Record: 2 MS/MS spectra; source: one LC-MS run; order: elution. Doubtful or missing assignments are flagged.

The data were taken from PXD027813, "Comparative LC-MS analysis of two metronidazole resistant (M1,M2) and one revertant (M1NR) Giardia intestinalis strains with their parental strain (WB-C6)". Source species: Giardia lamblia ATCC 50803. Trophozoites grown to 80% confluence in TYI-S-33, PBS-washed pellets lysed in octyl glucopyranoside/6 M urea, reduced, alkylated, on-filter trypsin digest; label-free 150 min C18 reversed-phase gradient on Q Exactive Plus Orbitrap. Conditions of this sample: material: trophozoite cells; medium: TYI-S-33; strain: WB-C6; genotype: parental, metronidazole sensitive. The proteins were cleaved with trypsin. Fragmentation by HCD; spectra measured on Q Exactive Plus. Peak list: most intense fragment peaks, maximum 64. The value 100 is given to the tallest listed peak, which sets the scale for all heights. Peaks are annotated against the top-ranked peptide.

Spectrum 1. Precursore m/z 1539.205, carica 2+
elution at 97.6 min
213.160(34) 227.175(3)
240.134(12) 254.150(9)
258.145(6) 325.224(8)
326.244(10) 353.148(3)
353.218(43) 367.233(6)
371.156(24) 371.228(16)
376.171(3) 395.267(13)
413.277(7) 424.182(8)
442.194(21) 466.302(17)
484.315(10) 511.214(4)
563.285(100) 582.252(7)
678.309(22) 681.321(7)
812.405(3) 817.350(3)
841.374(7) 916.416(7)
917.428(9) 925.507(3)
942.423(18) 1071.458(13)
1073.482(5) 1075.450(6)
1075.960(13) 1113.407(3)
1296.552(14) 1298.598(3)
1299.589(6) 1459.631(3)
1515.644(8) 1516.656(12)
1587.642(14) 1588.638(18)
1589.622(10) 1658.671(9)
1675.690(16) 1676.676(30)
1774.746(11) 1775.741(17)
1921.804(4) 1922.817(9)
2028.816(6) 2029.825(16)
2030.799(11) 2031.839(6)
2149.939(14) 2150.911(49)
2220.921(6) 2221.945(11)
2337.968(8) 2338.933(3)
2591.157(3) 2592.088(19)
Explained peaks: 563.285 is y5, 213.160 is b2, 371.156 is internal PSAD, 678.309 is y6, 442.194 is internal PSADA, 942.423 is y8, 466.302 is b5-H2O, 1775.741 is y15 iso1, 1675.690 is y14, 2149.939 is y18, 1071.458 is y9, 1075.960 is y18(2+) iso1, 395.267 is b4-H2O, 1516.656 is y13 iso1, 1774.746 is y15, 484.315 is b5, 326.244 is b3, 1922.817 is y16 iso1, 1658.671 is y14-NH3, 1515.644 is y13, 841.374 is y7, 413.277 is b4, 1075.450 is y18(2+), 2220.921 is y19, 1921.804 is y16, 1298.598 is y11, 227.175 is internal II, 925.507 is b10, 2591.157 is b24-H2O, 376.171 is internal PMF
Suggested sequence: VIISAPSADAPMFVC[Carbamidomethyl]GC[Carbamidomethyl]NLETYDPSTMK isolated at M+3
Probability: 80%
Next best: VIISAPSADAPMFVC[Carbamidomethyl]GC[Carbamidomethyl]N[Deamidated]LETYDPSTMK isolated at M+2 [15%]
A deamidated peptide is hard to tell from a heavier isotope of the unmodified one.

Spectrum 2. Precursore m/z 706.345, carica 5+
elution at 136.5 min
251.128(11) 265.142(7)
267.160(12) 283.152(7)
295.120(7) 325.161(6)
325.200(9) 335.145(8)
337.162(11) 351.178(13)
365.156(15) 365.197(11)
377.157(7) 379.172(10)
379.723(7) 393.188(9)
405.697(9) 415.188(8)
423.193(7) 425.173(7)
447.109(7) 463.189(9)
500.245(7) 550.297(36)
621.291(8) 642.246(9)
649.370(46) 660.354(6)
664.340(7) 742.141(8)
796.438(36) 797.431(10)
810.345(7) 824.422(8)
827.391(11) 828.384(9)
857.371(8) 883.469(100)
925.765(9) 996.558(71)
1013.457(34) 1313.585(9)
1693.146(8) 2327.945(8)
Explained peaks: 883.469 is y7, 996.558 is y8, 649.370 is y5, 796.438 is y6, 550.297 is y4, 1013.457 is b10, 827.391 is b8, 500.245 is b5
Suggested sequence: SLGQNPTEADLADMINSIDTDGNGVISFVEFVR isolated at M+3
Probability: 85%
Matched intensity: 52%; Cleavages seen: 8 of 32; Order not shown by the fragments: S1-N5, P6-E8, A9-D10, L11-V25, E30-R33